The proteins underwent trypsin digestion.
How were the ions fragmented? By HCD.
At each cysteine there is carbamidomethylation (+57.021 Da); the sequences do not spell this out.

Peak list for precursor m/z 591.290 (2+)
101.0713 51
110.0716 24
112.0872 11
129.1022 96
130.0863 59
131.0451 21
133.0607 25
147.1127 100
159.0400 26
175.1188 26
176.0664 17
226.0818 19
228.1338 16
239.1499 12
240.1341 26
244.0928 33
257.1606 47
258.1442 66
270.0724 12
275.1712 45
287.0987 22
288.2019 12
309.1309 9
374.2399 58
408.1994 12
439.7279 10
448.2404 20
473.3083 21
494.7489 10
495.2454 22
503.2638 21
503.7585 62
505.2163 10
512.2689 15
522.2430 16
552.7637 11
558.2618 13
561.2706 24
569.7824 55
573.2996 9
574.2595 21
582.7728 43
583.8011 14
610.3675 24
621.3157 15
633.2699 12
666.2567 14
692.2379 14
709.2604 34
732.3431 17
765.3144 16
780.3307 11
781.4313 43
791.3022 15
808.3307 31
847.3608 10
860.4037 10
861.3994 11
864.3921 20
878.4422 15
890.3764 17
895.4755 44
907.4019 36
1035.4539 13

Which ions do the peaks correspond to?
147.1127 → y1
129.1022 → y1-H2O
258.1442 → y2-NH3
503.7585 → y9-NH3++
130.0863 → y1-NH3
374.2399 → y3
101.0713 → imm Q
257.1606 → y2-H2O
275.1712 → y2
895.4755 → y8
781.4313 → y7
582.7728 → parent-NH3++
907.4019 → b8
709.2604 → b6
808.3307 → b7
159.0400 → b1
110.0716 → imm H
610.3675 → y5
287.0987 → b2
131.0451 → a1
473.3083 → y4
448.2404 → y8++
890.3764 → b8-NH3
228.1338 → int VQ
512.2689 → y9++
878.4422 → y8-NH3
791.3022 → b7-NH3
692.2379 → b6-NH3
1035.4539 → b9
270.0724 → b2-NH3
408.1994 → int GNHV
439.7279 → y8-NH3++
309.1309 → int GNH

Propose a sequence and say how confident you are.
(+43.01)-DQNGNHVVQK
Est. probability: 0.99

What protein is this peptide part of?
Pumilio homolog 1 (PUM1, Q14671), residues 967 to 976; the same sequence is also encoded elsewhere (other genes: 1).

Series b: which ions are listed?
b1, b2, b6, b7, b8 and b9.